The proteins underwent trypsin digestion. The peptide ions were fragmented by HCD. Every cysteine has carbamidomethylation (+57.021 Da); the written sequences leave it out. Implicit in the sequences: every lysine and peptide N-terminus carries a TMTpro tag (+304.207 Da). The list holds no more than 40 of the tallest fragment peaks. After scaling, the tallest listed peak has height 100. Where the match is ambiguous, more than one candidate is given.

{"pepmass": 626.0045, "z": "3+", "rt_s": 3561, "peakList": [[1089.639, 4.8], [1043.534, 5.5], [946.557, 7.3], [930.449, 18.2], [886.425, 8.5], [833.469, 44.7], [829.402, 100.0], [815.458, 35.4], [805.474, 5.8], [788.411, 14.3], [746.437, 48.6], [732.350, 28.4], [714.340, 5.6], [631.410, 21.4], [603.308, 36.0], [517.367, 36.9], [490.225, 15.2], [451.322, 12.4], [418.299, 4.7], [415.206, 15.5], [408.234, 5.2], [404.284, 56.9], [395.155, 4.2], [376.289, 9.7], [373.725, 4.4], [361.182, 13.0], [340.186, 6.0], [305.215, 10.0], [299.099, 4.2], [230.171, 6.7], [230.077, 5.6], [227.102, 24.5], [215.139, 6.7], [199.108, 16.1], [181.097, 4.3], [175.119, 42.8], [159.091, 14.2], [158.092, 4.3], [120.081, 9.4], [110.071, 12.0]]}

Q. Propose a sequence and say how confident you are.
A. VLNDSLTPEIEADR, firm

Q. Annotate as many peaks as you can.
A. y(7) at 829.402; b(1) at 404.284; b(4) at 746.437; b(5) at 833.469; y(1) at 175.119; b(2) at 517.367; y(5) at 603.308; b(5)-H2O at 815.458; y(6) at 732.350; int PE at 227.102; b(3) at 631.410; y(8) at 930.449; int TP at 199.108; y(7)^2+ at 415.206; y(4) at 490.225; y(3) at 361.182; tag ion at 305.215; a(1) at 376.289; b(6) at 946.557; int LT at 215.139; int PEI at 340.186; a(5) at 805.474; y(6)-H2O at 714.340; int ND at 230.077; y(9) at 1043.534; y(1)-NH3 at 158.092; y(3)^2+ at 181.097